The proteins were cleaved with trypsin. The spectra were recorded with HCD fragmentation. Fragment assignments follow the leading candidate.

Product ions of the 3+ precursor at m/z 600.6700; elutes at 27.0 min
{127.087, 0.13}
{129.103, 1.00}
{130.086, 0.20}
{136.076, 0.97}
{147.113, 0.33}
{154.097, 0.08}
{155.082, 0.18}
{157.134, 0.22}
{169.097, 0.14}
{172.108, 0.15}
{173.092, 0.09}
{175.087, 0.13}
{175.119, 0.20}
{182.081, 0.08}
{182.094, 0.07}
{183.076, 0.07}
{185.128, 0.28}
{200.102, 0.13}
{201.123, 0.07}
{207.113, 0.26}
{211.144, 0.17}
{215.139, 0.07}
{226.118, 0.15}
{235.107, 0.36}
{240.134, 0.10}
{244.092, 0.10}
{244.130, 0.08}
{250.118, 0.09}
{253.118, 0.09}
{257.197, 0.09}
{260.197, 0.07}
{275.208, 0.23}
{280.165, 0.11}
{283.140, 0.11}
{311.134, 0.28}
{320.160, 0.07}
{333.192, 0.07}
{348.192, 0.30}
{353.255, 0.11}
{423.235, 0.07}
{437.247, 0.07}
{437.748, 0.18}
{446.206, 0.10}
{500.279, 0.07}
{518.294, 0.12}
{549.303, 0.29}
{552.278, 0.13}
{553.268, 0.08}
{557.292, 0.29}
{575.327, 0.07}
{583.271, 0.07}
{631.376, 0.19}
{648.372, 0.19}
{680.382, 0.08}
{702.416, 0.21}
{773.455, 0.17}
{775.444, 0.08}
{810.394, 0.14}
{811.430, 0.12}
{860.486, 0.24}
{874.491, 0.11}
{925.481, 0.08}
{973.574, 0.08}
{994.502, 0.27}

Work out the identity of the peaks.
147.113 y1+; 275.208 y2+; 518.294 y4+; 631.376 y5+; 702.416 y6+; 773.455 y7+; 860.486 y8+; 973.574 y9+; 680.382 y12++; 200.102 b2+; 129.103 y1-H2O+; 130.086 y1-NH3+; 257.197 y2-H2O+; 500.279 y4-H2O+; 182.094 b2-H2O+; 183.076 b2-NH3+; 311.134 b3-NH3+; 423.235 b4-H2O+; 552.278 b5-H2O+; 553.268 b5-NH3+; 810.394 b7-NH3+; 172.108 a2+

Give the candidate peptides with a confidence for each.
- QAQLEKELSAALQDKK - 99%

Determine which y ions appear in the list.
y1, y2, y4, y5, y6, y7, y8, y9 and y12.

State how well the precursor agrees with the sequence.
m/z (calc) = 600.6669; error = +5.2 ppm.